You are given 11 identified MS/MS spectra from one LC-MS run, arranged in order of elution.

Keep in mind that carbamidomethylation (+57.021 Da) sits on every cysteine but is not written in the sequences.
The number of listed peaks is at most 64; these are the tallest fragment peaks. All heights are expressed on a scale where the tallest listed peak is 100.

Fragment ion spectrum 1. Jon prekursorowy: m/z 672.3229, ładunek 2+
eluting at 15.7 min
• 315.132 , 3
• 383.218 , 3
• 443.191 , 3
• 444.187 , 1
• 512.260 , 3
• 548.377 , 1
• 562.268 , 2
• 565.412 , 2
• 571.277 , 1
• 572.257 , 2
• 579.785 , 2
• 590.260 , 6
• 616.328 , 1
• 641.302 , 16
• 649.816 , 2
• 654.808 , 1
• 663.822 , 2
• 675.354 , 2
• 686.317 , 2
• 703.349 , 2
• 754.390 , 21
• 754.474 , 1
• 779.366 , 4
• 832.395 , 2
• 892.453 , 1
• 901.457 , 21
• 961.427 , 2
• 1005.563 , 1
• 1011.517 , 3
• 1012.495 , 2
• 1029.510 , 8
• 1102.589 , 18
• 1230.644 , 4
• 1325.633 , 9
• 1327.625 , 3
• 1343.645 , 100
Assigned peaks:
383.22	y3 +AHR
512.26	y4 +E
641.30	y5 +E
754.39	y6 +I
901.46	y7 +F
1029.51	y8 +Q
579.79	y9 2+ +E
315.13	b4
443.19	b5 +Q
590.26	b6 +F
703.35	b7 +I
832.40	b8 +E
961.43	b9 +E
1011.52	y8-H2O
1012.50	y8-NH3
571.28	y9-NH3 2+
572.26	b6-H2O
686.32	b7-NH3
562.27	a6
675.35	a7
1343.65	p
Match: GGAEQFIEEAHR (very high)

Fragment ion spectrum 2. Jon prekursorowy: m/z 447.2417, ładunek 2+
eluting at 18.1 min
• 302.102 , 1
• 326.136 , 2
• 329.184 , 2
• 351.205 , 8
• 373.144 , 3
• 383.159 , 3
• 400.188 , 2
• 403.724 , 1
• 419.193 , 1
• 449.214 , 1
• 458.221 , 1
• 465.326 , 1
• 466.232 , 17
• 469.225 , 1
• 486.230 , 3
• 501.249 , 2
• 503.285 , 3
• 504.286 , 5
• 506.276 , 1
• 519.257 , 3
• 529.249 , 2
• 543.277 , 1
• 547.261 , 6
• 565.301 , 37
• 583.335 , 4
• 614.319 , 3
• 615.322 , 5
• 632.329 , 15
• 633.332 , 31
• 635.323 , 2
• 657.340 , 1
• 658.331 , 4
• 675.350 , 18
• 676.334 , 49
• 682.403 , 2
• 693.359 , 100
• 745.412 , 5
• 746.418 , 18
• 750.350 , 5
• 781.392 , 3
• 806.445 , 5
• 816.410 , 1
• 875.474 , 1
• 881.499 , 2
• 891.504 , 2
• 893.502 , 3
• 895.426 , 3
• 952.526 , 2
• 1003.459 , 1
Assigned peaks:
351.21	y3 +GFK
466.23	y4 +D
565.30	y5 +V
693.36	y6 +Q
806.45	y7 +L
403.72	y7 2+
329.18	b3 +SLQ
543.28	b5 +VD
675.35	y6-H2O
676.33	y6-NH3
400.19	internal QVDG
419.19	internal VDGF
Match: SLQVDGFK (very high)

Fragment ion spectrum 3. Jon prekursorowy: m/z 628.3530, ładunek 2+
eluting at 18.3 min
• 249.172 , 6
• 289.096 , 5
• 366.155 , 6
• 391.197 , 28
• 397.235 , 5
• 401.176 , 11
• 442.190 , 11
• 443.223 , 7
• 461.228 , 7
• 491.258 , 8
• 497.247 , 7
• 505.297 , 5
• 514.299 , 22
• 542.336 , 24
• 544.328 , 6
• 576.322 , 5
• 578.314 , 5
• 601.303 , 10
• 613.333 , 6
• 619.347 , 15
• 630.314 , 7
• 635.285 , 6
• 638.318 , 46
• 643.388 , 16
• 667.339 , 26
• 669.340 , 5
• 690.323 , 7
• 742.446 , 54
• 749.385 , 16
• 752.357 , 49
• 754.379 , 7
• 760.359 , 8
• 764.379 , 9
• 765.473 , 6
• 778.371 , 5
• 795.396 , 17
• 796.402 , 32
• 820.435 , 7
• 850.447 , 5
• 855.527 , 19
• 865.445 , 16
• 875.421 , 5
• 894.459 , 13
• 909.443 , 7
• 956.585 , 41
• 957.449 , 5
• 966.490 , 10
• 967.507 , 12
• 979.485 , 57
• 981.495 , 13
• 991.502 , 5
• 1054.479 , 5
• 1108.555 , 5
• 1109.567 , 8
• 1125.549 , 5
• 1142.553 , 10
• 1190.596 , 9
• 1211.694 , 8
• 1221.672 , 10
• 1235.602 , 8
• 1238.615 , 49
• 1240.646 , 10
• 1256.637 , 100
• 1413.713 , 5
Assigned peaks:
542.34	y5
643.39	y6 +T
742.45	y7 +V
855.53	y8 +L
956.59	y9 +T
401.18	b4
613.33	b6 +LV
865.45	b9-NH3
979.49	b10-NH3
619.35	p-H2O 2+
Match: NGQTLVTPANIK (high)
Likely interfering peptide: LYNINPGSSYK, charge 2, m/z 628.32; its peaks: b3 391.20, y6 638.32, y7 752.36, y10 1142.55

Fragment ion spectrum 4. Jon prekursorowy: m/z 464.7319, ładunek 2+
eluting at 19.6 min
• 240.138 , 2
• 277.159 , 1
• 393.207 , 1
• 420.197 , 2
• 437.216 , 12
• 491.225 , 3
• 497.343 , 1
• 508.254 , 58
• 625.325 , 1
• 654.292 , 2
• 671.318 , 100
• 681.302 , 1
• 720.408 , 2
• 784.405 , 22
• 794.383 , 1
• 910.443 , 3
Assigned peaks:
437.22	y3 +FDR
508.25	y4 +A
671.32	y5 +Y
784.41	y6 +L
491.23	y4-NH3
654.29	y5-NH3
240.14	b3-H2O
Match: GSLYAFDR (very high)

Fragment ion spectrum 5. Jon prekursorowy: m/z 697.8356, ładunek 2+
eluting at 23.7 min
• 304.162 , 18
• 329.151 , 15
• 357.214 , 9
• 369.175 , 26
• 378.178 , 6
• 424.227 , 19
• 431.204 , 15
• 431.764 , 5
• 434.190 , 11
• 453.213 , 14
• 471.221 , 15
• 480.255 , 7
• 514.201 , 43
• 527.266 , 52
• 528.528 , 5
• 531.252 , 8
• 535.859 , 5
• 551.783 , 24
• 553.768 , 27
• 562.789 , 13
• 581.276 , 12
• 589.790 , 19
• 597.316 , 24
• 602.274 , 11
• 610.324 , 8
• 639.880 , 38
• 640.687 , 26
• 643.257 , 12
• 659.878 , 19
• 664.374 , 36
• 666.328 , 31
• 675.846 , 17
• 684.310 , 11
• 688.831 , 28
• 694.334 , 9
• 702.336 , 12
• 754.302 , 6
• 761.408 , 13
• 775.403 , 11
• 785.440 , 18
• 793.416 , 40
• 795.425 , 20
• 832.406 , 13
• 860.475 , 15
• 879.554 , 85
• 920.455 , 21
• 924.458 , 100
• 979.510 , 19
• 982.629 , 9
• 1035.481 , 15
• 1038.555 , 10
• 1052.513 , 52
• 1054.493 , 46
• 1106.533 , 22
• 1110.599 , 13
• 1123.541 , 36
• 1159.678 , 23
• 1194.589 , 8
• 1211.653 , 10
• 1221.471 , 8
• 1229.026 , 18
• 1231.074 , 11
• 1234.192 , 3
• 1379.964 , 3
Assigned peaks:
664.37	y6
793.42	y7 +E
924.46	y8 +M
1052.51	y9 +Q
1123.54	y10 +A
1194.59	y11 +A
471.22	b5
602.27	b6 +M
775.40	y7-H2O
1035.48	y9-NH3
1106.53	y10-NH3
553.77	y10-NH3 2+
453.21	b5-H2O
688.83	p-H2O 2+
Match: EAAAQMEAVAFEK (very high)

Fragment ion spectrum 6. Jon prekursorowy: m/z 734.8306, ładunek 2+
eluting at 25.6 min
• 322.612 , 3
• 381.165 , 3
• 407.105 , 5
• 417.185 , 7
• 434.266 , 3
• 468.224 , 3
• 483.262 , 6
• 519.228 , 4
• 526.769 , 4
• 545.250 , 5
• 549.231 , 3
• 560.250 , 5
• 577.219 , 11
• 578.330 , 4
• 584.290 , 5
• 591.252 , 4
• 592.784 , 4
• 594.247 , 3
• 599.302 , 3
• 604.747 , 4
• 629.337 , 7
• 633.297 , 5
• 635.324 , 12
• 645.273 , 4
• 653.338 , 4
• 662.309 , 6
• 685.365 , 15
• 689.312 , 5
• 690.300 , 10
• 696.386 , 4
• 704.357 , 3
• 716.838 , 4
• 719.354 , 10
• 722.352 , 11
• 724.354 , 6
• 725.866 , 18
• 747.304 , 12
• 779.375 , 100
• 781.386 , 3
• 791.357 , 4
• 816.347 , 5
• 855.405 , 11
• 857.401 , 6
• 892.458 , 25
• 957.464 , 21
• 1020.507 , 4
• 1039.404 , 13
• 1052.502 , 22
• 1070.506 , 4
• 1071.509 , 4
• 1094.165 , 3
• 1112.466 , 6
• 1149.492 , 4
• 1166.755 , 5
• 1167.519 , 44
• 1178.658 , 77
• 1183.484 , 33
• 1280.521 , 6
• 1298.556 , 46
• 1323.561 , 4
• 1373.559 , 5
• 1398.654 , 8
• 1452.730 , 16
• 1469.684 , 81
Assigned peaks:
635.32	y5
722.35	y6 +S
779.38	y7 +G
892.46	y8 +L
1052.50	y9 +C
1167.52	y10 +D
1298.56	y11 +M
417.19	b4
577.22	b5 +C
690.30	b6 +L
1149.49	y10-H2O
816.35	b8-H2O
407.11	internal MDC
Match: AVMDCLGSCLTNK (very high)

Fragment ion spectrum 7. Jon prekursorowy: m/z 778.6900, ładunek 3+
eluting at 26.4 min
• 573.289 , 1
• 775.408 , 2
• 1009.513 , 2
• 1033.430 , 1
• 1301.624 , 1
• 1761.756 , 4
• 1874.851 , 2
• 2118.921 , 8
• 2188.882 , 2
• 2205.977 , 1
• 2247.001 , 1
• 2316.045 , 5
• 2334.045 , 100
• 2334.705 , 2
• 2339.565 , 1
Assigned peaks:
775.41	y6
1009.51	y8 +SF
1301.62	y10 +YE
1761.76	y14
1874.85	y15 +I
2118.92	y17 +DE
2247.00	y18 +K
573.29	b5
1033.43	b9
2334.05	p
Match: SKDEISDEEYESFYHSLQK (high)

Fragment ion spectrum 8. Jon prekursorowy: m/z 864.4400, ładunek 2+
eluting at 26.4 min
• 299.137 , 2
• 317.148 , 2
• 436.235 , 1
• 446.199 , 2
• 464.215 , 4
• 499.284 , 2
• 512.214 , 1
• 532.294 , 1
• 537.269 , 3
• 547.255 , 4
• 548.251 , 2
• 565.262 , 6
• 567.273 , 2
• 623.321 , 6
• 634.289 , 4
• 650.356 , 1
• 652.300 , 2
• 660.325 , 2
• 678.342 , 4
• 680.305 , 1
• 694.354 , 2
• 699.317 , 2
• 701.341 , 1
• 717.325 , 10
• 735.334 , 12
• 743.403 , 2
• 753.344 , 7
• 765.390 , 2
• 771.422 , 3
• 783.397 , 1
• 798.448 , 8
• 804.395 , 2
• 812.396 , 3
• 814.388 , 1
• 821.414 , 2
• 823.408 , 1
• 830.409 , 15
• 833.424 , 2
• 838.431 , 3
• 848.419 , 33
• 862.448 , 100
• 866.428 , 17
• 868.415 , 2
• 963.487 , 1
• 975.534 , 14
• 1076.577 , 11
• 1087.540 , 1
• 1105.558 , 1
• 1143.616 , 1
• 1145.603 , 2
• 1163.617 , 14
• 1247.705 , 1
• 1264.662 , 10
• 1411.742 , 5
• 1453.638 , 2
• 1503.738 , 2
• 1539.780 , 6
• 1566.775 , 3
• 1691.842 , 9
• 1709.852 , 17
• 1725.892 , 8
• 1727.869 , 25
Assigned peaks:
623.32	y5
694.35	y6 +A
765.39	y7 +A
862.45	y8 +P
975.53	y9 +I
1076.58	y10 +T
1163.62	y11 +S
1264.66	y12 +T
1411.74	y13 +F
1539.78	y14 +Q
317.15	b3 +STQ
464.22	b4 +F
565.26	b5 +T
652.30	b6 +S
753.34	b7 +T
866.43	b8 +I
963.49	b9 +P
1105.56	b11 +AA
798.45	y8-CH4SO
1145.60	y11-H2O
812.40	y15-NH3 2+
299.14	b3-H2O
446.20	b4-H2O
547.26	b5-H2O
634.29	b6-H2O
735.33	b7-H2O
848.42	b8-H2O
1087.54	b11-H2O
537.27	a5
838.43	a8
1727.87	p
Match: STQFTSTIPAASIM(ox)TR (very high)

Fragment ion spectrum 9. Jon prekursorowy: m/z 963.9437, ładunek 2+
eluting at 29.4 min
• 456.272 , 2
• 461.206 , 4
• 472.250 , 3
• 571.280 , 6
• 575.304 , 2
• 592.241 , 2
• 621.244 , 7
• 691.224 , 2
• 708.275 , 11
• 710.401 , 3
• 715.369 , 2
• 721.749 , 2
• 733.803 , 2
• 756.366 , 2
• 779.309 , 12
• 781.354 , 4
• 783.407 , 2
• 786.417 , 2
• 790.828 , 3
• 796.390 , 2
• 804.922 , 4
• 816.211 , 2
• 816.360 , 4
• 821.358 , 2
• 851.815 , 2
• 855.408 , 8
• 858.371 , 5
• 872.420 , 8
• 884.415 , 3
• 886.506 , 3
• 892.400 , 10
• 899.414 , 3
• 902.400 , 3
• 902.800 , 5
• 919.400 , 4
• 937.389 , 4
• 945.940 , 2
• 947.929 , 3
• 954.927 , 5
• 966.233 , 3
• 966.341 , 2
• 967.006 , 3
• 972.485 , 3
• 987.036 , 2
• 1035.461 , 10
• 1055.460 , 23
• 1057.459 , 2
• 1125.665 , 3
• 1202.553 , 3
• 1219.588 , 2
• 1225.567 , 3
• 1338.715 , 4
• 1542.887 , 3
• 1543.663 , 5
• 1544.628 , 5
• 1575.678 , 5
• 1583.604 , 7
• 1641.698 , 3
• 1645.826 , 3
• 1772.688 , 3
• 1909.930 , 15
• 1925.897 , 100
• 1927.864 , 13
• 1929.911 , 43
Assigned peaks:
461.21	y4
621.24	y5 +C
708.28	y6 +S
779.31	y7 +A
892.40	y8 +L
1055.46	y9 +Y
1225.57	y11 +GL
1641.70	y15
821.36	y15 2+
1035.46	b10
1219.59	b12 +LA
954.93	p-H2O 2+
Match: DVAVSDDGLYLASCGNDR (high)

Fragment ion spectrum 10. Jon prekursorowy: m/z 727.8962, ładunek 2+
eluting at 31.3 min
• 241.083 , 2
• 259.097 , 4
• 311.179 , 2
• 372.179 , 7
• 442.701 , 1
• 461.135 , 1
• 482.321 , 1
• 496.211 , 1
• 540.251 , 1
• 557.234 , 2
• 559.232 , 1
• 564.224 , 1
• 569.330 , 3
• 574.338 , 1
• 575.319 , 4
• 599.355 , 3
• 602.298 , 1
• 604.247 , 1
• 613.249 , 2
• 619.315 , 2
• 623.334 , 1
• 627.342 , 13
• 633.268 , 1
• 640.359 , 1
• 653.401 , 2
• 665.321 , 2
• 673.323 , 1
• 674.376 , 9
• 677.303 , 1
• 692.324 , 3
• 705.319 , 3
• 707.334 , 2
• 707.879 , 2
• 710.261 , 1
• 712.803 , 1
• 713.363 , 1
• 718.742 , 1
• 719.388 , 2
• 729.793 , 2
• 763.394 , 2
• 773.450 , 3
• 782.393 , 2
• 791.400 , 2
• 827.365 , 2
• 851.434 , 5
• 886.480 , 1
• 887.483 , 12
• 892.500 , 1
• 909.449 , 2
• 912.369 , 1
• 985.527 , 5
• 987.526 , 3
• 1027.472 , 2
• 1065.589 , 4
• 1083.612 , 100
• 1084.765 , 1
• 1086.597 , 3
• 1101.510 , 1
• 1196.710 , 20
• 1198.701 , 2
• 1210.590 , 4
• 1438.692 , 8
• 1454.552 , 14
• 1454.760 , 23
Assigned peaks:
575.32	y5
674.38	y6 +V
773.45	y7 +V
887.48	y8 +N
1083.61	y10 +PV
1196.71	y11 +I
259.10	b2 +EE
372.18	b3 +I
1065.59	y10-H2O
241.08	b2-H2O
665.32	b6-NH3
763.39	b7-H2O
719.39	p-NH3 2+
Match: EEIPVNVVEGELK (high)

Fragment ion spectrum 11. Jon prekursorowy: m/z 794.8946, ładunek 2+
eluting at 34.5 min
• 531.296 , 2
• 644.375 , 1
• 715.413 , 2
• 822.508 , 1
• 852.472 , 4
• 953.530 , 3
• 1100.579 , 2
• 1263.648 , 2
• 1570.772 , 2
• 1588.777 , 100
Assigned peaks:
531.30	y4
644.38	y5 +I
715.41	y6 +A
852.47	y7 +H
953.53	y8 +T
1100.58	y9 +F
1263.65	y10 +Y
1588.78	p
Match: (pyro)-QVDYFTHAINLER (high)

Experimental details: The sample material stems from Phytophthora nicotianae. The sample: material: zoospore flagella membrane fraction; time: zoospore stage; medium: V8 liquid medium, then 2% water agar for 7 days, zoospores released in water; extract: membrane-enriched (Mem-PER), SDS-PAGE gel band in-gel tryptic digest. The protein sample was treated with trypsin for digestion. What were the spectra measured on? timsTOF Pro.